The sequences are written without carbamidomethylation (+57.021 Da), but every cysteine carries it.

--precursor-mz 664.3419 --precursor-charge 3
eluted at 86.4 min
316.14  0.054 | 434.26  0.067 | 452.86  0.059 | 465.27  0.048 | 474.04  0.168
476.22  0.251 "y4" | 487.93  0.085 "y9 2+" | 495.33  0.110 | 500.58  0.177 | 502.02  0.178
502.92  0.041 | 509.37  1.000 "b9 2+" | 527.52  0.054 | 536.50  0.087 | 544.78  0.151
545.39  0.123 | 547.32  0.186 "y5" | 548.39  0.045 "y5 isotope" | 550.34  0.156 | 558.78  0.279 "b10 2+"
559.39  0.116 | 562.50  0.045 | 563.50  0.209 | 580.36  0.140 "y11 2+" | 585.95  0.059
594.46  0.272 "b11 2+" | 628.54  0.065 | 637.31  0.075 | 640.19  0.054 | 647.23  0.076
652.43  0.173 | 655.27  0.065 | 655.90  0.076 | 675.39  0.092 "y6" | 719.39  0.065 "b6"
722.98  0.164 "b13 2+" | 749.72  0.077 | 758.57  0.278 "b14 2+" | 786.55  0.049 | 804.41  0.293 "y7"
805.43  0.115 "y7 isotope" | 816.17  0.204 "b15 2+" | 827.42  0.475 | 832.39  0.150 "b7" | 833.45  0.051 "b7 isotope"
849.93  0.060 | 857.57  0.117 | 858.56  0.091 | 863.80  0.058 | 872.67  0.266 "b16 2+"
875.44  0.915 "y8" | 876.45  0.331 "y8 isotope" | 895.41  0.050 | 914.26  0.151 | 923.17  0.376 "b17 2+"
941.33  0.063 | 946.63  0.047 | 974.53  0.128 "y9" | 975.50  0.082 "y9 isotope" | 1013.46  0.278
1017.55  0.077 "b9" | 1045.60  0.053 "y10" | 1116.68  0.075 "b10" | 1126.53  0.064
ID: M[Oxidation]NKTDLINAVAEQADLTK (confidence 99%)
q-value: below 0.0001 | Protein match: DNA-binding protein HU (hup, Q99U17) | Position in protein: 1-18 | Protein's organism: Staphylococcus aureus | Observed mass: 1990.004 Da

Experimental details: The specimen is from Staphylococcus aureus subsp. aureus str. Newman. Experimental condition: strain: Newman; material: cells; medium: chemically defined medium without methionine; treatment: methionine addition after methionine deprivation; dose: 10 mM methionine; time: 240 min after methionine addition; method: Orbitrap Elite, label-free. Enzyme: trypsin. Fragmentation method: CID. Fragment tolerance: 0.5 m/z.